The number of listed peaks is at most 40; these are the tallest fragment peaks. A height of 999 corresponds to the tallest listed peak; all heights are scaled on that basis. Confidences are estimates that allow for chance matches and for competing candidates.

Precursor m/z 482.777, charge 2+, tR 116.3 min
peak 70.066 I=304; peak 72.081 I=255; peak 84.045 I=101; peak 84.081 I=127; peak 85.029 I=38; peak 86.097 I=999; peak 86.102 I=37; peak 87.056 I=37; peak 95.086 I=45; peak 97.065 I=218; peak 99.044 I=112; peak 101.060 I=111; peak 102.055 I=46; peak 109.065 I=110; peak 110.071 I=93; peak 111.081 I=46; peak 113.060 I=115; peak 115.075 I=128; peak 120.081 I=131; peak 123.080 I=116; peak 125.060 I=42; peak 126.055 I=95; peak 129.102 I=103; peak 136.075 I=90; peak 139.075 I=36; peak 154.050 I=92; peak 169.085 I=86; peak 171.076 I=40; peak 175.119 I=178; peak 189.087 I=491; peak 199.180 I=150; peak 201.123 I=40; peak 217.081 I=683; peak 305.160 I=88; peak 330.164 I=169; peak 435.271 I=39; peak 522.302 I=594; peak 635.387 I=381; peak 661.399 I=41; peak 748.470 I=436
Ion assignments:
| m/z | ion |
|---|---|
| 175.119 | y1 |
| 435.271 | y3 |
| 522.302 | y4 |
| 635.387 | y5 |
| 748.470 | y6 |
| 217.081 | b2 |
| 330.164 | b3 |
| 305.160 | y2-NH3 |
| 189.087 | a2 |
| 201.123 | int IS |
| 84.045 | immonium E-H2O |
| 86.097 | immonium L/I |
| 102.055 | immonium E |
| 120.081 | immonium F |
Match: SELISIFR
Conf.: very high
Chemical formula: C44H73N11O13
Theoretical neutral mass: 963.5389 Da
Explained intensity: 62%
Backbone bonds with an ion: 5 of 7
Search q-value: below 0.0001
Protein: Armadillo repeat-containing X-linked protein 5 (Armcx5, Q3UZB0)
Location: 568-575
Measured neutral mass: 963.539 Da
Order not fixed by the main ion series: S1-E2, I6-F7

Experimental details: Species: Mus musculus. Sample details: strain: Pkd1 flox/flox; Pax8rtTA; TetOCre; material: primary kidney cell culture; extract: anti-Anks3 immunoprecipitate, 75 kDa gel band. Cleavage enzyme: trypsin. Analysis was carried out on Q Exactive Plus.